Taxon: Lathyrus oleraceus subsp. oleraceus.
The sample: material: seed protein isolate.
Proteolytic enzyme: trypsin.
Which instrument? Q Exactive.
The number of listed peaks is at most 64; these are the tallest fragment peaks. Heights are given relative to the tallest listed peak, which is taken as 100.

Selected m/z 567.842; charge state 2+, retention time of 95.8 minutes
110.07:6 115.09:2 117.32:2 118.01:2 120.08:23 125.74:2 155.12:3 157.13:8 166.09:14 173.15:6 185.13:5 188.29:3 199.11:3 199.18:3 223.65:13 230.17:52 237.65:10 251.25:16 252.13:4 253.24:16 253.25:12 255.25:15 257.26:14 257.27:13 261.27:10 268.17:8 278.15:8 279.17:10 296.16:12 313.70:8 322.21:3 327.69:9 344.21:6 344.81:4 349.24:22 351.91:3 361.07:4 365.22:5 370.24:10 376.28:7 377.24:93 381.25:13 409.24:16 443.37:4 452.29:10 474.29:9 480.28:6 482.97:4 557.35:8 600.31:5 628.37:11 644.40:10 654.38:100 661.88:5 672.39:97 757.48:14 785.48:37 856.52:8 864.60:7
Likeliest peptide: [TMT6plex]-FPPTLALF
P(correct): 0.99
PTMs: a TMT 6/10/11-plex tag on the N-terminus; Explained intensity: 66%; Bond coverage: 6 of 7; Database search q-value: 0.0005; Source protein: tripeptidyl-peptidase II (KIW84_012936, A0A9D5BIU3); Residues: 1331-1338; Organism: Pisum sativum; Order not fixed by the main ion series: P3-T4
Peak labels:
| m/z | ion |
|---|---|
| 166.09 | y1 |
| 279.17 | y2 |
| 377.24 | b1 |
| 474.29 | b2 |
| 672.39 | b4 |
| 785.48 | b5 |
| 856.52 | b6 |
| 654.38 | b4-H2O |
| 349.24 | a1 |
| 644.40 | a4 |
| 757.48 | a5 |
| 157.13 | int. LA-CO |
| 185.13 | int. LA |
| 199.11 | int. PT |
| 278.15 | int. PPT-H2O |
| 296.16 | int. PPT |
| 409.24 | int. PPTL |
| 480.28 | int. PPTLA |
| 120.08 | immonium F |
| 230.17 | whole tag |